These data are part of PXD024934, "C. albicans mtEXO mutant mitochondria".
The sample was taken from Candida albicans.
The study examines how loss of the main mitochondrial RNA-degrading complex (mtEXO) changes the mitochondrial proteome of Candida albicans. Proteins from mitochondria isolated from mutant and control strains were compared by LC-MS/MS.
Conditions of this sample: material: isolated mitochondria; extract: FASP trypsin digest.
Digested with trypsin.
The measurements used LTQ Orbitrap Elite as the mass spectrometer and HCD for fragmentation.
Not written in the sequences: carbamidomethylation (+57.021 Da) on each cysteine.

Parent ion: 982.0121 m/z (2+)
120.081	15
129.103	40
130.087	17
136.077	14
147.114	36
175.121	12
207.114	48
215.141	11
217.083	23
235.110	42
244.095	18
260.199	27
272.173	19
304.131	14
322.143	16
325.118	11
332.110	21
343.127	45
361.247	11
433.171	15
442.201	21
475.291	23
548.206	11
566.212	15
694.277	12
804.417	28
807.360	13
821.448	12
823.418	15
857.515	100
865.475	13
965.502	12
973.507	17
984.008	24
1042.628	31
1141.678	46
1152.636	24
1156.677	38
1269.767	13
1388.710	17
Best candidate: SFSEDQLNGKPATLNTIK (0.99)
Matched intensity: 68% | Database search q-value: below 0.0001 | Protein: Lem3p (LEM3, A0A1D8PHB8) | Residues: 195-212 | Taxon: Candida albicans | Precursor neutral mass: 1962.010 Da | Stretches of unproven order: S1-F2, E4-D5, G9-K10, P11-L14
Ion assignments: 857.515 y8, 207.114 a2, 235.110 b2, 129.103 y1-H2O, 1156.677 y11, 147.114 y1, 1042.628 y10, 260.199 y2, 217.083 SE internal, 475.291 y4, 332.110 SED internal, 244.095 DQ internal, 973.507 parent-NH3++, 130.087 y1-NH3, 322.143 b3, 566.212 b5, 120.081 imm. F, 433.171 b4-H2O, 304.131 b3-H2O, 1269.767 y12, 807.360 b7, 821.448 y15++, 694.277 b6, 215.141 TL internal, 548.206 b5-H2O, 361.247 y3